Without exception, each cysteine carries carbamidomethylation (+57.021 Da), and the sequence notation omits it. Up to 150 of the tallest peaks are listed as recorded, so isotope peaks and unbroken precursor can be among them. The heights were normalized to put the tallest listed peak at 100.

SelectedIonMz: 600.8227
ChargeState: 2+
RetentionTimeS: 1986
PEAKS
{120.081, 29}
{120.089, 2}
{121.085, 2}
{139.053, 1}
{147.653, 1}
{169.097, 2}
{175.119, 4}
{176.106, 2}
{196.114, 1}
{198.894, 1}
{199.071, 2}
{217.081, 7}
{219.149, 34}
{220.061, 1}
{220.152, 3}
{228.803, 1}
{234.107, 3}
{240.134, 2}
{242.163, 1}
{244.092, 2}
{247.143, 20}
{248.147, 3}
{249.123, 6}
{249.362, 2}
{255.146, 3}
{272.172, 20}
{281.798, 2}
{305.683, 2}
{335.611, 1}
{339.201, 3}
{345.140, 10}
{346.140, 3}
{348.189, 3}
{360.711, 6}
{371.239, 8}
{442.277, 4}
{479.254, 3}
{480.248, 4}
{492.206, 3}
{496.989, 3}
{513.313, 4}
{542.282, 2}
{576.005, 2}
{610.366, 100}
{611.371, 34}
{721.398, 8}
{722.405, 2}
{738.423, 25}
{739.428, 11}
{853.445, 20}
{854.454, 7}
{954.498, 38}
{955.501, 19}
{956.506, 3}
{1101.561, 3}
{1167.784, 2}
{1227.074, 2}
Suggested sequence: VFTDQPAAVPR 99%
Modifications: none
Chemical formula: C54H85N15O16
Precursor error: +0.8 ppm
Bond coverage: 10 of 10
Protein's organism: Homo sapiens
Residues the ladder does not order: none
Peak assignments: 175.12: y1 +R | 272.17: y2 +P | 371.24: y3 +V | 442.28: y4 +A | 513.31: y5 +A | 610.37: y6 +P | 305.68: y6++ | 738.42: y7 +Q | 853.45: y8 +D | 954.50: y9 +T | 1101.56: y10 +F | 247.14: b2 +VF | 348.19: b3 +T | 255.15: y2-NH3 | 721.40: y7-NH3 | 542.28: y10-H2O++ | 219.15: a2 | 169.10: internal-PA | 199.07: internal-TD-H2O | 217.08: internal-TD | 240.13: internal-PAA | 244.09: internal-DQ | 249.12: internal-FT | 339.20: internal-PAAV | 345.14: internal-TDQ | 492.21: internal-FTDQ | 120.08: imm(F) | 121.09: imm(F) iso1 | 220.15: a2 iso1 | 248.15: b2 iso1 | 611.37: y6 iso1 | 722.41: y7-NH3 iso1 | 739.43: y7 iso1 | 854.45: y8 iso1 | 955.50: y9 iso1 | 956.51: y9 iso2

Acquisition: This one is from Homo sapiens. Fragmentation | HCD.